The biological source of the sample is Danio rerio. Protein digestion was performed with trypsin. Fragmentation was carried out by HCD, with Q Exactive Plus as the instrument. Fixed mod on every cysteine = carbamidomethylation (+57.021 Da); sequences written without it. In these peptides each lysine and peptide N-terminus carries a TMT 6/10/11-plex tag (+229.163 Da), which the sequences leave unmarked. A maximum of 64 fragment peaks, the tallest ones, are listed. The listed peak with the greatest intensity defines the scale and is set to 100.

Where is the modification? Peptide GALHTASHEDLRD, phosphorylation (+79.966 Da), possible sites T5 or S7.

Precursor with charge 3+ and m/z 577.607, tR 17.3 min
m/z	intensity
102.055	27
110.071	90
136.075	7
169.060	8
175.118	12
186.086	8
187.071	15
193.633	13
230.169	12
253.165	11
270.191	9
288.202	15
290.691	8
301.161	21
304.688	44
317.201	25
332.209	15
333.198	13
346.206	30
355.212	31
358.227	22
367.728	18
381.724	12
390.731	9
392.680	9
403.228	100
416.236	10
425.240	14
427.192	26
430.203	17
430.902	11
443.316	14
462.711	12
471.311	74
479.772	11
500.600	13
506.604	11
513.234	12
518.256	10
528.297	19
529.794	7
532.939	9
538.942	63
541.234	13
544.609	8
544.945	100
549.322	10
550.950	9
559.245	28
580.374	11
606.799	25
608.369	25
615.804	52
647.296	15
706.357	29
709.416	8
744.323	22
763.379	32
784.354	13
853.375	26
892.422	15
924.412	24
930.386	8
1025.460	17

S7 bears the modification, and the peptide is GALHTAS[Phospho]HEDLRD. The site that agrees with b5++ at 355.212, b6++ at 390.731 and b5 at 709.416 is S7 and not T5.

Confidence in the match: 99%
What each peak is: imm. E at 102.055, imm. H at 110.071, tag ion at 230.169, int LR at 270.191, b4++ at 304.688, b5-H2O++ at 346.206, b5++ at 355.212, b2 at 358.227, b6-H2O++ at 381.724, b6++ at 390.731, y6++ at 392.680, y3 at 403.228, b7-H3PO4++ at 425.240, y7-H3PO4++ at 427.192, a3 at 443.316, y8-H3PO4++ at 462.711, b3 at 471.311, y9-H3PO4++ at 513.234, y4 at 518.256, precursor-H3PO4+++ at 544.945, a4 at 580.374, b4 at 608.369, b10-H3PO4++ at 615.804, y5 at 647.296, b5 at 709.416, y6 at 784.354, y7-H3PO4 at 853.375, y8-H3PO4 at 924.412, y9-H3PO4 at 1025.460